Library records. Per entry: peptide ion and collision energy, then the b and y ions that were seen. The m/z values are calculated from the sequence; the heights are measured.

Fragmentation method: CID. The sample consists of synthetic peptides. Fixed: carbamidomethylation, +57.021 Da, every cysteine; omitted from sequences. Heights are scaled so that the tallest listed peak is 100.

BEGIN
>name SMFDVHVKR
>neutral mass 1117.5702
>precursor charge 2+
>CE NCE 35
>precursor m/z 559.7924
# m/z	Intensity	assignment
175.119	30	y1
219.080	14	b2
270.174	4	y4++
303.214	60	y2
319.708	22	y5++
359.155	2	b6++
366.148	7	b3
377.222	11	y6++
402.282	27	y3
450.756	100	y7++
481.175	30	b4
516.276	50	y8++
539.341	88	y4
580.244	4	b5
638.410	43	y5
717.302	14	b6
753.437	39	y6
816.371	33	b7
900.505	40	y7
944.466	17	b8
1031.546	1	y8
END

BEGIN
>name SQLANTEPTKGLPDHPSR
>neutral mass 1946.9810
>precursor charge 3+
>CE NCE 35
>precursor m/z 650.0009
# m/z	Intensity	assignment
216.098	10	b2
248.635	2	y4++
262.151	1	y2
306.148	1	y5++
329.182	6	b3
354.675	8	y6++
359.204	5	y3
400.219	3	b4
411.217	1	y7++
439.728	2	y8++
496.263	15	y4
514.262	3	b5
554.299	2	y10++
564.288	5	b11++
602.825	16	y11++
611.290	7	y5
615.310	9	b6
620.830	18	b12++
667.347	6	y12++
669.357	1	b13++
708.342	33	y6
717.870	14	y13++
744.352	2	b7
774.892	26	y14++
795.400	4	b15++
810.410	64	y15++
821.426	2	y7
841.405	1	b8
866.952	100	y16++
878.448	3	y8
887.442	2	b17++
942.453	1	b9
1006.543	1	y9
1070.548	1	b10
1107.591	1	y10
1127.569	2	b11
1204.643	1	y11
1240.653	3	b12
1452.733	1	b14
END

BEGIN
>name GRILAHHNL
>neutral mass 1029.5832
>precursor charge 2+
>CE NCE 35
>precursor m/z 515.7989
# m/z	Intensity	assignment
214.130	1	b2
246.145	5	y2
324.701	1	b6++
327.214	1	b3
352.696	1	y6++
383.204	21	y3
393.230	34	b7++
409.238	1	y7++
440.298	6	b4
450.252	100	b8++
487.288	1	y8++
511.335	4	b5
520.263	1	y4
591.300	4	y5
648.394	43	b6
704.384	2	y6
785.453	11	b7
817.468	2	y7
END

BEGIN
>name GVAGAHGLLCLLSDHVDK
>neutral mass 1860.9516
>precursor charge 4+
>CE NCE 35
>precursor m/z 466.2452
# m/z	Intensity	assignment
147.113	1	y1
157.097	3	b2
181.108	1	y3++
205.103	1	y5+++
228.134	1	b3
234.114	1	y6+++
247.130	1	b6++
249.637	1	y4++
262.140	1	y2
271.808	1	y7+++
285.156	1	b4
307.151	1	y5++
332.182	1	b8++
350.667	1	y6++
356.193	1	b5
361.208	1	y3
362.846	1	y9+++
388.724	1	b9++
407.209	1	y7++
438.236	1	y11+++
457.243	1	y12+++
493.252	1	b6
498.267	1	y4
525.282	1	b11++
526.608	1	y14+++
543.766	1	y9++
550.273	1	b7
569.294	100	y16+++
572.623	1	b17+++
581.824	1	b12++
600.308	1	y10++
602.317	1	y17+++
613.294	1	y5
656.850	1	y11++
663.357	1	b8
682.853	1	b14++
685.361	1	y12++
700.326	1	y6
776.441	1	b9
789.409	1	y14++
813.410	1	y7
858.430	1	b17++
926.494	1	y8
936.472	1	b10
1049.556	1	b11
END

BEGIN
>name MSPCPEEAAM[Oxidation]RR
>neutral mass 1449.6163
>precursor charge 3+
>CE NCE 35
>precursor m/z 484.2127
# m/z	Intensity	assignment
166.114	1	y2++
175.119	1	y1
219.080	9	b2
275.150	1	y4++
310.668	1	y5++
316.133	1	b3
331.220	1	y2
375.190	1	y6++
476.163	9	b4
478.255	7	y3
488.237	1	y8++
549.293	1	y4
568.253	1	y9++
573.216	1	b5
616.779	100	y10++
620.330	1	y5
660.295	19	y11++
702.259	1	b6
749.372	1	y6
831.301	1	b7
878.415	1	y7
902.338	1	b8
975.468	1	y8
1120.411	1	b10
END

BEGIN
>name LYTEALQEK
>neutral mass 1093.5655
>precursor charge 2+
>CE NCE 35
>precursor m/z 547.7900
# m/z	Intensity	assignment
259.153	1	y4++
276.155	3	y2
277.155	27	b2
359.193	1	y6++
378.202	8	b3
404.214	8	y3
409.716	6	y7++
491.248	3	y8++
507.245	7	b4
517.298	19	y4
578.282	6	b5
588.335	11	y5
691.366	8	b6
717.378	14	y6
818.425	100	y7
819.425	41	b7
948.467	3	b8
981.489	4	y8
END

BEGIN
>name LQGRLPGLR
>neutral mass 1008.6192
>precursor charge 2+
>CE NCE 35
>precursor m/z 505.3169
# m/z	Intensity	assignment
175.119	51	y1
221.642	2	y4++
228.140	3	b4++
242.150	25	b2
278.184	1	y5++
288.203	29	y2
299.171	2	b3
333.208	1	b6++
345.224	7	y3
356.235	6	y6++
361.719	6	b7++
384.746	26	y7++
418.261	6	b8++
442.277	95	y4
448.775	18	y8++
455.272	60	b4
555.361	56	y5
568.357	35	b5
665.409	5	b6
711.462	2	y6
722.431	18	b7
768.484	9	y7
835.515	100	b8
896.542	1	y8
END

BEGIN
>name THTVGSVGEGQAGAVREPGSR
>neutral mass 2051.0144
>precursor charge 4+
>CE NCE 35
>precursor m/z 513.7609
# m/z	Intensity	assignment
160.090	1	y3++
175.119	1	y1
208.616	1	y4++
220.119	1	b4++
234.461	1	y6+++
239.114	1	b2
248.629	1	b5++
262.151	1	y2
267.484	1	y7+++
273.138	1	y5++
292.145	1	b6++
310.170	2	y9+++
319.172	10	y3
333.849	3	y10+++
340.162	1	b3
341.680	16	b7++
351.188	4	y6++
376.535	5	y11+++
395.543	13	y12+++
400.722	5	y7++
416.225	4	y4
434.712	30	b9++
436.241	9	y8++
438.557	5	y13+++
439.230	5	b4
457.564	100	y14+++
463.222	10	b10++
464.752	63	y9++
490.587	10	y15+++
496.251	16	b5
500.270	81	y10++
519.597	1	y16+++
527.252	11	b11++
538.605	1	y17+++
545.268	5	y5
546.273	4	b17+++
562.770	37	b12++
564.299	25	y11++
578.624	1	b18+++
583.283	13	b6
591.281	4	b13++
592.810	60	y12++
597.631	1	b19+++
605.310	3	y19+++
626.642	5	b20+++
626.799	5	b14++
657.331	39	y13++
676.334	1	b15++
682.352	28	b7
685.842	99	y14++
701.369	2	y6
735.376	1	y15++
739.373	7	b8
754.384	1	b16++
800.437	1	y7
807.403	1	y17++
867.432	1	b18++
868.416	5	b9
871.474	1	y8
907.461	1	y19++
925.437	1	b10
939.459	1	b20++
999.533	1	y10
1053.496	1	b11
END

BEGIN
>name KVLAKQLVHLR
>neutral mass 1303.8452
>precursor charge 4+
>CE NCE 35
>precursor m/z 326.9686
# m/z	Intensity	assignment
144.605	1	y2++
171.131	1	b3++
175.119	6	y1
180.800	1	b5+++
213.135	21	y3++
213.143	21	y5+++
228.171	6	b2
255.829	13	y6+++
261.181	1	b7+++
262.669	13	y4++
288.203	30	y2
294.204	1	b8+++
319.211	14	y5++
322.207	8	y8+++
334.726	15	b6++
339.890	3	b9+++
341.255	2	b3
359.901	43	y9+++
377.585	3	b10+++
383.240	22	y6++
391.268	4	b7++
392.924	100	y10+++
412.292	5	b4
425.262	22	y3
440.803	2	b8++
447.288	7	y7++
482.806	18	y8++
509.332	1	b9++
524.330	5	y4
539.348	6	y9++
540.387	3	b5
565.874	1	b10++
637.414	1	y5
668.445	1	b6
765.473	1	y6
964.605	1	y8
END

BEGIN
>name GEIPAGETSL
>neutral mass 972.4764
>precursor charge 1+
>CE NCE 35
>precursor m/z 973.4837
# m/z	Intensity	assignment
300.155	1	b3
320.182	1	y3
397.208	1	b4
449.224	1	y4
468.245	1	b5
506.246	1	y5
525.267	3	b6
577.283	1	y6
654.309	13	b7
674.336	100	y7
755.357	14	b8
787.420	11	y8
842.389	20	b9
916.462	1	y9
END

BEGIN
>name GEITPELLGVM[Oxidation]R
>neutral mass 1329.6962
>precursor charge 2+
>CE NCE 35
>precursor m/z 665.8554
# m/z	Intensity	assignment
187.071	1	b2
300.155	5	b3
322.154	3	y2
401.203	34	b4
417.231	1	y7++
421.223	3	y3
465.758	26	y8++
478.244	33	y4
498.256	1	b5
516.281	24	y9++
572.823	11	y10++
591.328	13	y5
627.298	3	b6
637.345	4	y11++
704.412	5	y6
740.383	9	b7
833.455	3	y7
853.467	25	b8
910.488	3	b9
930.508	100	y8
1009.556	4	b10
1031.555	16	y9
1144.639	2	y10
1156.592	2	b11
END

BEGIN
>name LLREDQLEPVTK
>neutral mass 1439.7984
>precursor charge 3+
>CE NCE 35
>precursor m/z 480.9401
# m/z	Intensity	assignment
147.113	3	y1
174.118	1	y3++
192.142	1	b3++
222.644	6	y4++
227.175	11	b2
248.160	7	y2
287.166	1	y5++
314.177	9	b5++
343.708	9	y6++
347.229	3	y3
378.206	27	b6++
383.277	9	b3
407.737	5	y7++
434.748	29	b7++
444.282	100	y4
499.269	24	b8++
512.319	4	b4
547.796	3	b9++
573.324	46	y5
597.330	3	b10++
607.822	34	y10++
627.346	7	b5
647.854	4	b11++
664.364	18	y11++
686.408	30	y6
755.405	30	b6
814.467	6	y7
868.489	5	b7
929.494	1	y8
997.531	3	b8
1094.584	1	b9
END